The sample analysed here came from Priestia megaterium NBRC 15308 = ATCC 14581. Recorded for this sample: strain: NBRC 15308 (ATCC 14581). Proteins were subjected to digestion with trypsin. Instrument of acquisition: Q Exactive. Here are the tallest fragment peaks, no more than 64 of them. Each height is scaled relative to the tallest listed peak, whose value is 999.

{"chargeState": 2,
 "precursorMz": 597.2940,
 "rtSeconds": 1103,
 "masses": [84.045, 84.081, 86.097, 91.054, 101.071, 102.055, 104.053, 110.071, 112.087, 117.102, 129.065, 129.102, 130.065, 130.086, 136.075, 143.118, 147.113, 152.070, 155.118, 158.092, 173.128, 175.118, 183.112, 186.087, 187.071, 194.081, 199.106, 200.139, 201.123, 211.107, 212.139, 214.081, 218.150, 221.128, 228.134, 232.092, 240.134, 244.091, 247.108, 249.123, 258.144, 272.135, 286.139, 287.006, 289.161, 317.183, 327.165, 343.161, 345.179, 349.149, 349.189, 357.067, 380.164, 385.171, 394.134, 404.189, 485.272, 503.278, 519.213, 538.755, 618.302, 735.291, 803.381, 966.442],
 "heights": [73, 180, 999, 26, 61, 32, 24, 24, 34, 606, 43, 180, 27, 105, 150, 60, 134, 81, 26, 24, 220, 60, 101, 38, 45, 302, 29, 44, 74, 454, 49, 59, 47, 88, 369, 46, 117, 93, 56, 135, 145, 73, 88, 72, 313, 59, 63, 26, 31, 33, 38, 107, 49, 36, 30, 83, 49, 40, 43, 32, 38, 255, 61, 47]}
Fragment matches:
mz,ion
147.113,y(1)+
503.278,y(4)+
618.302,y(5)+
803.381,y(7)+
966.442,y(8)+
228.134,b(2)+
129.102,y(1)-H2O+
130.086,y(1)-NH3+
258.144,y(2)-H2O+
485.272,y(4)-H2O+
538.755,y(9)-H2O++
211.107,b(2)-NH3+
200.139,a(2)+
349.149,int. QYG
84.045,imm. E-H2O
84.081,imm. K-NH3
101.071,imm. Q
102.055,imm. E
136.075,imm. Y
Suggested sequence: VQYGQDQVEK
Certainty: confident
Modifications: none
Monoisotopic mass: 1192.5724 Da
Precursor mass error: +0.9 ppm
Matched intensity: 31%
Cleavages seen: 5 of 9
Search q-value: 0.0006
Protein's organism: Priestia megaterium
Observed mass: 1192.573 Da